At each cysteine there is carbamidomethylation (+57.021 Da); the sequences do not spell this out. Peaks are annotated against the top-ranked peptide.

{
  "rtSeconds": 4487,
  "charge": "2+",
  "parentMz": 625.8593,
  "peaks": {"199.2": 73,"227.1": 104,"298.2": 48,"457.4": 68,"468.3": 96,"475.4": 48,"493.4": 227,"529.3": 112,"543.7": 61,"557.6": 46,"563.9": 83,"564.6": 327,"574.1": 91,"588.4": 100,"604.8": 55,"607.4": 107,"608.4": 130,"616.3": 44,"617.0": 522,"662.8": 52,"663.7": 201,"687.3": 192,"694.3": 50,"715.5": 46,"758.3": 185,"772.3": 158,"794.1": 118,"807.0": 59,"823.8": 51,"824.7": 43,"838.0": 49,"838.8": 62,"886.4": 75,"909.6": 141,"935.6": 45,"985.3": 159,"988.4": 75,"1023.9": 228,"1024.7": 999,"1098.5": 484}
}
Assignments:
| m/z | ion |
|---|---|
| 493.4 | y4 |
| 564.6 | y5 |
| 663.7 | y6 |
| 909.6 | y8 |
| 1024.7 | y9 |
| 227.1 | b2 |
| 457.4 | b4 |
| 588.4 | b5 |
| 687.3 | b6 |
| 758.3 | b7 |
| 886.4 | b8 |
| 985.3 | b9 |
| 1098.5 | b10 |
| 475.4 | y4-18 |
| 199.2 | a2 |
| 617.0 | prec-18^2 |
Sequence: LIDDMVAQVLK[Label:13C(6)]
Conf.: 99%
Bond coverage: 9 of 10
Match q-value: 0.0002

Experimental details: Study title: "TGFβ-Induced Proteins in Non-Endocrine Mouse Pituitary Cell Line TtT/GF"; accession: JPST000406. Organism(s): Mus musculus. Experimental condition: strain: TtT/GF; material: cultured cells; silac mix: vehicle (light) and SB431542 TGFβ receptor I inhibitor (heavy); fraction: fraction 4. The peptides come from proteins digested with trypsin. MS/MS acquired on LTQ Orbitrap. Expect fragment mass errors of up to 0.5 m/z.